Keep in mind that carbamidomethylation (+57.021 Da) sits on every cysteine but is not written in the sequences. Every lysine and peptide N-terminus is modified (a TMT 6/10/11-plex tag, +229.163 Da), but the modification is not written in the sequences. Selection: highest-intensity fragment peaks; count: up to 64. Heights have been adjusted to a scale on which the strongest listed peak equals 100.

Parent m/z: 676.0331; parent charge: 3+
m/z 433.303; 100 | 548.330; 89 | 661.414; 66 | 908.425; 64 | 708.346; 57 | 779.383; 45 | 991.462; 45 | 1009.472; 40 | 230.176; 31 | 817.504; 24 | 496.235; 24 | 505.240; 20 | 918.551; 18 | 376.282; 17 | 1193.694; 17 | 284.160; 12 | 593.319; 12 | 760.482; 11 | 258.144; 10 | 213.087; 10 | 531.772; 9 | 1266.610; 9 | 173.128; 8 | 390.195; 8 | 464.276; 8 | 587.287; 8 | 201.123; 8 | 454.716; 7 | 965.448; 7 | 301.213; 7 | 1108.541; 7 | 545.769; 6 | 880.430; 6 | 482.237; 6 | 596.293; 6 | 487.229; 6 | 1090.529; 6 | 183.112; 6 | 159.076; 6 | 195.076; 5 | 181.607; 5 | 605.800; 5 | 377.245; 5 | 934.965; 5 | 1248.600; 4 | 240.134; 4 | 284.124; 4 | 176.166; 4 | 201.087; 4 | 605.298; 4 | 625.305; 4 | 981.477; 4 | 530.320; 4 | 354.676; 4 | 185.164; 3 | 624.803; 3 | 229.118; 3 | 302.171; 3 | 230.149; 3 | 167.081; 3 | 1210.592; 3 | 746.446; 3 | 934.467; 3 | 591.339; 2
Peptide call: AYEDAETVTGVIN(deam)GK (confidence 99%)
Monoisotopic mass: 2025.0672 Da | Precursor mass error: +5.1 ppm | Share of listed intensity explained: 75% | Cleavages seen: 14 of 14 | Source protein: Small ribosomal subunit protein bS1 (rpsA, P0AG69) | Location: 101-115 | Residues the ladder does not order: none
Peak identities: 159.076 int. TG, 173.128 int. TV-CO, 183.112 int. TV-H2O, 201.087 int. AE, 201.123 int. TV, 229.118 int. IN(deam), 240.134 int. VTG-H2O, 258.144 int. VTG, 284.160 int. TVT-H2O, 301.213 b1, 302.171 int. TVT, 376.282 y1, 433.303 y2, 464.276 b2, 530.320 y3-H2O, 548.330 y3, 593.319 b3, 661.414 y4, 708.346 b4, 760.482 y5, 779.383 b5, 817.504 y6, 880.430 a6, 908.425 b6, 918.551 y7, 981.477 a7, 991.462 b7-H2O, 1009.472 b7, 1090.529 b8-H2O, 1108.541 b8, 1248.600 b10-H2O, 1266.610 b10

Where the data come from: Sample species: Escherichia coli. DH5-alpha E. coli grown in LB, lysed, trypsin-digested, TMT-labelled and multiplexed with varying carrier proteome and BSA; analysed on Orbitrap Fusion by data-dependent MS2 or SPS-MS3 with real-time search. Sample details: strain: DH5-alpha; material: cell lysate digest; medium: LB broth. Peptides were produced with trypsin as the protease. Which instrument and fragmentation? Orbitrap Fusion and HCD.